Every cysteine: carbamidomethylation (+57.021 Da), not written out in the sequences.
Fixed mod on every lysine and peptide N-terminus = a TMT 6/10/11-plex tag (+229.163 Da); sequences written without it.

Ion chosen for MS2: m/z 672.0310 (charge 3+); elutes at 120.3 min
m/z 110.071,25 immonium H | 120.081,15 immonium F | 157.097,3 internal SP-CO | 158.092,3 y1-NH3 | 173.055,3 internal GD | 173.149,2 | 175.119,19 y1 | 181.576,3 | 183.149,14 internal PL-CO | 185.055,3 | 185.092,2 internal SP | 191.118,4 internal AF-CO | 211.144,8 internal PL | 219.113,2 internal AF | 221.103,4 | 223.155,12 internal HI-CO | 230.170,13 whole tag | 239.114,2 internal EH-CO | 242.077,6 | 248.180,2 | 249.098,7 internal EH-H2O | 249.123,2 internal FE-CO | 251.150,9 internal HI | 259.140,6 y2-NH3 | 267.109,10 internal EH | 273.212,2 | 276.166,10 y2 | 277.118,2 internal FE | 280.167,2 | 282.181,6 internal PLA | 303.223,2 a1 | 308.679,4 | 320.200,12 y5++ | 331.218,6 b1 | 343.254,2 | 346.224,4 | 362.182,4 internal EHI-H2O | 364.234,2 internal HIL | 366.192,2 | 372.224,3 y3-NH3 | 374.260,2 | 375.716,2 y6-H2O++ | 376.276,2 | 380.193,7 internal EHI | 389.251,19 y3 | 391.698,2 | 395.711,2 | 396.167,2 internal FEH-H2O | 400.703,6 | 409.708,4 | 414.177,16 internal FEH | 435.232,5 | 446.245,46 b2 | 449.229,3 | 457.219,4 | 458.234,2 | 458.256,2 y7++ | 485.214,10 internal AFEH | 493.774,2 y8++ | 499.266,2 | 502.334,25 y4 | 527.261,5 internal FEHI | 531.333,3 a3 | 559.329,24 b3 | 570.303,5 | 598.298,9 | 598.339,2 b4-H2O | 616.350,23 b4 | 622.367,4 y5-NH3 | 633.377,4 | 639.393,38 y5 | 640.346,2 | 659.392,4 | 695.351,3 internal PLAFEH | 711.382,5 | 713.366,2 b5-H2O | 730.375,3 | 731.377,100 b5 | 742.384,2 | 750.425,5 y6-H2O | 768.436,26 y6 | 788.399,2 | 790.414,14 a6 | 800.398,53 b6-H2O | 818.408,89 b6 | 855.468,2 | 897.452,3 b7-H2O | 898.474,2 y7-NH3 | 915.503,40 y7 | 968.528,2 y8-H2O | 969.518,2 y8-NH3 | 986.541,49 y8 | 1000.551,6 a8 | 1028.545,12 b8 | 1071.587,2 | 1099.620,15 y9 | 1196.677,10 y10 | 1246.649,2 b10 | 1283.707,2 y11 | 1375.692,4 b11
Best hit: TDLGDSPLAFEHILTR
Match confidence: 99%
Alternative assignments: n/a
Chemical formula: C87[13C]4H145N22[15N]O28 | Cleavages seen: 15 of 15 | Protein's organism: Mus musculus | Order not fixed by the main ion series: none

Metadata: The analysed material came from Mus musculus. Experimental condition: strain: C57BL/6J background; material: hippocampus; time: postnatal day 20; extract: total proteome (phospho-enrichment flow-through), high-pH reversed-phase fraction; tmt mix: 5 control and 5 Ndr1/2 double knockout hippocampi; fraction: high-pH fraction 4. Proteins were digested with trypsin. Precursors were fragmented using HCD; instrument: Orbitrap Eclipse.